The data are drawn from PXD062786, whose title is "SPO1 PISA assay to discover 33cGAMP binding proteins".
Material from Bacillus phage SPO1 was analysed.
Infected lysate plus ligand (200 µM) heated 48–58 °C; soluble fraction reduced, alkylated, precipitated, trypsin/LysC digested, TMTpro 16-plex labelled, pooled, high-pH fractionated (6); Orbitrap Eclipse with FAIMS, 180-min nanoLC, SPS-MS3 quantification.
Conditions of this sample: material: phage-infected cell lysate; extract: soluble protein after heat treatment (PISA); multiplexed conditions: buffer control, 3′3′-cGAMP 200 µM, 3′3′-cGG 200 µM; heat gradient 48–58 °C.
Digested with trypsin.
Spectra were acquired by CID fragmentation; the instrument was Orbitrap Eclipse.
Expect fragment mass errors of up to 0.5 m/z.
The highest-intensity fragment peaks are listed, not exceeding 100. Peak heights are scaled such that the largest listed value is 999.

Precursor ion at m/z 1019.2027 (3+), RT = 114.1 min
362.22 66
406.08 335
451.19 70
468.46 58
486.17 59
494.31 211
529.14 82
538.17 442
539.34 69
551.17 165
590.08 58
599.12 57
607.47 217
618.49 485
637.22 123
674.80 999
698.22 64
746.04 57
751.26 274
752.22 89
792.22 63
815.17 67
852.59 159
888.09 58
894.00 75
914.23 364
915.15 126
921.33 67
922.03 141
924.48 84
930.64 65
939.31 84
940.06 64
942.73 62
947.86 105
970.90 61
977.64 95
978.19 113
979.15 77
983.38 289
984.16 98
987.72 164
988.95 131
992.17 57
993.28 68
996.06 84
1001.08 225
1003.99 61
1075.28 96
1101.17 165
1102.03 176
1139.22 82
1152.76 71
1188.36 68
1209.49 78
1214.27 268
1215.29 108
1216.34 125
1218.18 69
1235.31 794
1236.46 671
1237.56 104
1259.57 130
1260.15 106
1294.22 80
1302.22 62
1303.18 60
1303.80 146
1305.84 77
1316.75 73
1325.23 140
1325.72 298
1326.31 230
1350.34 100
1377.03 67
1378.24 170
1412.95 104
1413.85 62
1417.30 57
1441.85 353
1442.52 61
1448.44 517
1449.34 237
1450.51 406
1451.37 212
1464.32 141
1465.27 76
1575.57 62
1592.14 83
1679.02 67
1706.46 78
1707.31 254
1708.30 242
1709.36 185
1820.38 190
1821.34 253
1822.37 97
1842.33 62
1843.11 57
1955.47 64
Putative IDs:
1. (+304.21)-TPENNQIIYSQDIPSHYNVSK(+304.21), 99%
Elemental formula: C123[13C]14H213N31[15N]4O43 | Backbone bonds with an ion: 11 of 20 | Measured neutral mass: 3054.586 Da | Stretches of unproven order: P2-N4, N5-I7, Y9-D12, P14-H16
What each peak is:
b1	406.08
y1	451.19
y2	538.17
y2 isotope	539.34
b7 2+	551.17
y8 2+	618.49
y3	637.22
y9 2+	674.80
b4	746.04
y4	751.26
y4 isotope	752.22
y5	914.23
y5 isotope	915.15
y13 2+	921.33
y14 2+	978.19
b17 2+	1152.76
y8	1235.31
y8 isotope	1236.46
b19 2+	1259.57
b20-H2O 2+	1294.22
y20 2+	1325.72